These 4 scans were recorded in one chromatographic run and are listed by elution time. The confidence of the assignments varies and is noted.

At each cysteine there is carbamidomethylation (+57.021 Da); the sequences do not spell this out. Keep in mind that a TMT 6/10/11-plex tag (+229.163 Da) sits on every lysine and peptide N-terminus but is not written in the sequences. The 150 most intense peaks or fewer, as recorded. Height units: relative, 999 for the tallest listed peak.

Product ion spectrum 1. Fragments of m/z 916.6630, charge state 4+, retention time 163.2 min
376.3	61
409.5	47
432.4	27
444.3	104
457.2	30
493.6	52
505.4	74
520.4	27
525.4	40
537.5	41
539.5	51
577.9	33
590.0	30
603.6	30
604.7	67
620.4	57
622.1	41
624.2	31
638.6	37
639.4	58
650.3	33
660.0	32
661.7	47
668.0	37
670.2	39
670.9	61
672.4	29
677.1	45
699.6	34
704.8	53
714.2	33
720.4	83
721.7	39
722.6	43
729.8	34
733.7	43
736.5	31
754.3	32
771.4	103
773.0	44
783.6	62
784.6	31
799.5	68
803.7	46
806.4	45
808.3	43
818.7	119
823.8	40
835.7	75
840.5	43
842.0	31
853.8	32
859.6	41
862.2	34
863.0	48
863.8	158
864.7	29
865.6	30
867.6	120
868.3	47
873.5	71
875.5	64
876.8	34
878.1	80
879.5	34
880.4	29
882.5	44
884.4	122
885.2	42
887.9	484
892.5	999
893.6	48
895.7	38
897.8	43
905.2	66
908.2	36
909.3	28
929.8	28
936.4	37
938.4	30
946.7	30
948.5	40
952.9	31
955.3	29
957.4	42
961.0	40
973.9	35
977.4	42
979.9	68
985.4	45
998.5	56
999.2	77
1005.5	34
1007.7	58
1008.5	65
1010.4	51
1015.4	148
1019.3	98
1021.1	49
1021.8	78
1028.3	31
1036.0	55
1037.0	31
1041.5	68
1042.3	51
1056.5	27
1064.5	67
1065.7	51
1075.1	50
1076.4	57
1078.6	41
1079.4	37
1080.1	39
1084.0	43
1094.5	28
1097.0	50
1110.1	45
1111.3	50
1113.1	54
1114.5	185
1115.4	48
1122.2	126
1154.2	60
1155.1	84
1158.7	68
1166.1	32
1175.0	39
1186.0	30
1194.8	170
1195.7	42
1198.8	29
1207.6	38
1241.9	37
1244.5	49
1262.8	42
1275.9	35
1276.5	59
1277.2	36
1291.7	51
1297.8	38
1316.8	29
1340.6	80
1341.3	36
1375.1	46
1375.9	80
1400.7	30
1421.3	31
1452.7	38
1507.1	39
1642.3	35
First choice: TLEVVS[+79.9663]PSQSVTGSAGHT[+79.9663]PYYQS[+79.9663]PTDEK
Confidence: 40%
Other contenders: TLEVVS[+79.9663]PSQSVTGS[+79.9663]AGHTPYYQS[+79.9663]PTDEK, probability 25%; TLEVVS[+79.9663]PSQSVT[+79.9663]GSAGHTPYYQS[+79.9663]PTDEK, probability 10%; TLEVVS[+79.9663]PSQS[+79.9663]VTGSAGHTPYYQS[+79.9663]PTDEK, probability 5%
Same sequence; the site is what is uncertain.
Protein match: Microtubule-associated protein 1B (Map1b, P14873)
Measured neutral mass: 3662.623 Da
Matched peaks (first sequence): 376.3 (y1) | 444.3 (b2) | 505.4 (y2) | 672.4 (b4) | 771.4 (b5) | 818.7 (y5) | 840.5 (b6-H3PO4) | 892.5 (prec-H3PO4++++) | 985.4 (y6) | 1114.5 (y17++) | 1155.1 (y18-H2O++) | 1194.8 (b20++) | 1276.5 (y8)

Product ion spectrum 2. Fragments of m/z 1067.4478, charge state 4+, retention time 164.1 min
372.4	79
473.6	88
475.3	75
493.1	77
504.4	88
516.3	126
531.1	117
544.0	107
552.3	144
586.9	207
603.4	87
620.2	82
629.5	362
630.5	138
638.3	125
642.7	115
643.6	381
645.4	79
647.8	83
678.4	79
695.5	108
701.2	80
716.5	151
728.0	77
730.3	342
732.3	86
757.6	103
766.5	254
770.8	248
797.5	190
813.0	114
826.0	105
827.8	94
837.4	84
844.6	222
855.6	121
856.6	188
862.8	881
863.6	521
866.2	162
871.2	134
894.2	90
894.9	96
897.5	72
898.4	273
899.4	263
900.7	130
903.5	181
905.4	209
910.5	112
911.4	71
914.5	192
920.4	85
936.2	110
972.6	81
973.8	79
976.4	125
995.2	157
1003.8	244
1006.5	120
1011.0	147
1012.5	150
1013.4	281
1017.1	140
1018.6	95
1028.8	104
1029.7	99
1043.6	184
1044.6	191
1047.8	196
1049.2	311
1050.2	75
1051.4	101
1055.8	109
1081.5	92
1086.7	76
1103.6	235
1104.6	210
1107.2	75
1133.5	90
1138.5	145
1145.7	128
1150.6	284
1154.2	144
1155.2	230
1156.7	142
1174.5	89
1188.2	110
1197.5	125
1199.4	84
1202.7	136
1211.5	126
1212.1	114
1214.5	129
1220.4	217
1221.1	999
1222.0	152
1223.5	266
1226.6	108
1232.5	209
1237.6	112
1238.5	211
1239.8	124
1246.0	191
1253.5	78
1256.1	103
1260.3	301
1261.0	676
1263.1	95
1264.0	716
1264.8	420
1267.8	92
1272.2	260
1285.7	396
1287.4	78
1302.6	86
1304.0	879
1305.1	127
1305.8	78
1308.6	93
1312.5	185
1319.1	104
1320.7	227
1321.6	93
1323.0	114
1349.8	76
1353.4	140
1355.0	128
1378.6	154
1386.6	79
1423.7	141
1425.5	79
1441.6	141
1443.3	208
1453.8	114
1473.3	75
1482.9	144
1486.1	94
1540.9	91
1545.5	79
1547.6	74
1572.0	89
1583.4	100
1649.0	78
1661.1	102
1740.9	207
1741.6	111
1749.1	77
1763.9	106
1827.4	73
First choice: AASGITNQMSIDELS[+79.9663]PCEEEAPSSPAEDEHNQN[+0.9840]GNLD
Confidence: 50%
Other contenders: AASGITNQMSIDELS[+79.9663]PCEEEAPSSPAEDEHN[+0.9840]QNGNLD, probability 10%; AASGITNQMSIDELS[+79.9663]PCEEEAPSSPAEDEHNQNGN[+0.9840]LD, probability 10%
Measured neutral mass: 4265.762 Da
Matched peaks (first sequence): 372.4 (b2) | 516.3 (b4 or y5-NH3) | 629.5 (b5) | 630.5 (b5 iso1) | 643.6 (y11++) | 730.3 (b6) | 844.6 (b7) | 972.6 (b8) | 1086.7 (b9-NH3) | 1103.6 (b9) | 1138.5 (y10-H2O) | 1156.7 (y10) | 1285.7 (y11) | 1304.0 (y23++) | 1320.7 (b22++) | 1425.5 (y25++) | 1453.8 (y13) | 1482.9 (y26++ or b26-H2O++) | 1540.9 (y14) | 1661.1 (b14) | 1827.4 (y33-H3PO4++)

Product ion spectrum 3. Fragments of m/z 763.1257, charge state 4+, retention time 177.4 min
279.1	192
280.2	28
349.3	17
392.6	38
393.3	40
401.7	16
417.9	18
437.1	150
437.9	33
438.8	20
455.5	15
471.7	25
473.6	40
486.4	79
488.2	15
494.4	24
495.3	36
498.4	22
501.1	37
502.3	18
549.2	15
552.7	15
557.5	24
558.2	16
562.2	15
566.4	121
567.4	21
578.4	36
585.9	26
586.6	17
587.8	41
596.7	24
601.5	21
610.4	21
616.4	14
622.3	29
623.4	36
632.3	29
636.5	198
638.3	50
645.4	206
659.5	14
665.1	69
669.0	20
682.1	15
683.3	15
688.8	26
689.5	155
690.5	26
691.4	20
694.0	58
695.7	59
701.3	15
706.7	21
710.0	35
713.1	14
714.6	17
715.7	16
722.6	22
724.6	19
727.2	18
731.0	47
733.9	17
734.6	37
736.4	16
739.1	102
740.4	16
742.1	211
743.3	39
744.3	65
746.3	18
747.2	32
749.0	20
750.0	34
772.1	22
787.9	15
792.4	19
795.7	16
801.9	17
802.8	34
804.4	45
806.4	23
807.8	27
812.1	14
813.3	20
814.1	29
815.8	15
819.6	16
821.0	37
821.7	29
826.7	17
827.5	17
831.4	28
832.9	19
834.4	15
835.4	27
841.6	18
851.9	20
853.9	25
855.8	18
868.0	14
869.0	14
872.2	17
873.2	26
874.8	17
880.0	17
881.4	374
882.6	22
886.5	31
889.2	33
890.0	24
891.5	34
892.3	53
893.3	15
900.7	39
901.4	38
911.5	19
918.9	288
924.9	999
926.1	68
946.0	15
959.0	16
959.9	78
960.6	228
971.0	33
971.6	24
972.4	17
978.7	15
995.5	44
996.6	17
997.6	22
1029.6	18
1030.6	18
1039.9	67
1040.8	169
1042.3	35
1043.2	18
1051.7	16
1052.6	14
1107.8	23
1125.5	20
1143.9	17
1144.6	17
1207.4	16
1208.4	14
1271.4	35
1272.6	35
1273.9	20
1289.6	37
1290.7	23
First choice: GDVMS[+79.9663]TACGTPGYVAPEVLAQKPY
Confidence: 80%
Other contenders: GDVMST[+79.9663]ACGTPGYVAPEVLAQKPY, probability 15%
Same sequence; the site is what is uncertain.
Protein match: Calcium/calmodulin-dependent protein kinase type 1D (Camk1d, Q8BW96)
Measured neutral mass: 3048.474 Da
Matched peaks (first sequence): 279.1 (y2) | 566.4 (b8++) | 632.3 (b4) | 636.5 (y3) | 645.4 (b10++) | 739.1 (prec-H3PO4++++) | 835.4 (y5) | 881.4 (y14++) | 1289.6 (b10) | 1290.7 (b10 iso1)

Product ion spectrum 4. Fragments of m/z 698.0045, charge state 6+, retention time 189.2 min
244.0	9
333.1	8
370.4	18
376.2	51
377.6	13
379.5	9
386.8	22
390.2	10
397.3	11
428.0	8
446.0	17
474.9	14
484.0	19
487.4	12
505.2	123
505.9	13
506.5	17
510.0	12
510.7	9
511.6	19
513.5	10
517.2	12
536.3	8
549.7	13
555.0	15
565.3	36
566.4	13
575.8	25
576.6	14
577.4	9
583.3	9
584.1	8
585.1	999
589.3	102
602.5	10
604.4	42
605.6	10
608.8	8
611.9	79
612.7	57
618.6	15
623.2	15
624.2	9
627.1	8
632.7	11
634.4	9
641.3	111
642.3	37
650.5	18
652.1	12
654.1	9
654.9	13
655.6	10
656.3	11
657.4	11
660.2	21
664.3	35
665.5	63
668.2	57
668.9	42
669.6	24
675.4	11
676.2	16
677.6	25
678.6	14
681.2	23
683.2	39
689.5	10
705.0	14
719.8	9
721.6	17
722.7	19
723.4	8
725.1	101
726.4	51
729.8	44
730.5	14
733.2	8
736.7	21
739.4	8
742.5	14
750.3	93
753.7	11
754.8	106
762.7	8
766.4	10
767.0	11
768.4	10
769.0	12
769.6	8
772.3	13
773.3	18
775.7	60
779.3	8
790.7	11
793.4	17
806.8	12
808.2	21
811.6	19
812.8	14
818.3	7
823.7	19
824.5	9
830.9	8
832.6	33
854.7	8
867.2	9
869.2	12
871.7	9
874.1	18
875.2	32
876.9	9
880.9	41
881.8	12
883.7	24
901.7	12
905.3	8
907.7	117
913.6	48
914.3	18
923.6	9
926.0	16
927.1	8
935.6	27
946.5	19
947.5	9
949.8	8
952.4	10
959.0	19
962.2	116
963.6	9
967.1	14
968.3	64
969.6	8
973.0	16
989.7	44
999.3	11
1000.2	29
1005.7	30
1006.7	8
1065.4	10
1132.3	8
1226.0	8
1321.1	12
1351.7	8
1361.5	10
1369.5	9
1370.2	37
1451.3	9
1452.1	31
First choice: GHDLSPLASDILTNTSGS[+79.9663]MDEGDDYLPPTTPAVEK via the M+1 peak
Confidence: 20%
Other contenders: GHDLSPLASDILTNTS[+79.9663]GSMDEGDDYLPPTTPAVEK via the M+1 peak, probability 20%; GHDLSPLASDILTNT[+79.9663]SGSMDEGDDYLPPTTPAVEK via the M+1 peak, probability 20%; GHDLSPLASDILTNTSGSMDEGDDYLPPTT[+79.9663]PAVEK via the M+1 peak, probability 15%
Same sequence; the site is what is uncertain.
Measured neutral mass: 4181.983 Da (M+1 peak)
Matched peaks (first sequence): 376.2 (y1) | 386.8 (y5++) | 505.2 (y2) | 585.1 (y9++) | 604.4 (y3) | 611.9 (b10++) | 641.3 (y10++) | 668.2 (b11++) | 725.1 (b12++) | 775.7 (b13++) | 832.6 (b14++) | 989.7 (b18-H3PO4++)

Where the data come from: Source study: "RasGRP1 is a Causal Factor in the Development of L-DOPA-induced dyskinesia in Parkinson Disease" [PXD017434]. The biological source of the sample is Mus musculus. Experimental condition: material: striatum; treatment: L-DOPA; extract: phosphopeptide enrichment (Fe-NTA). The protein sample was treated with trypsin for digestion. MS/MS on Orbitrap Fusion, fragmentation by CID. Fragment tolerance: 0.5 m/z.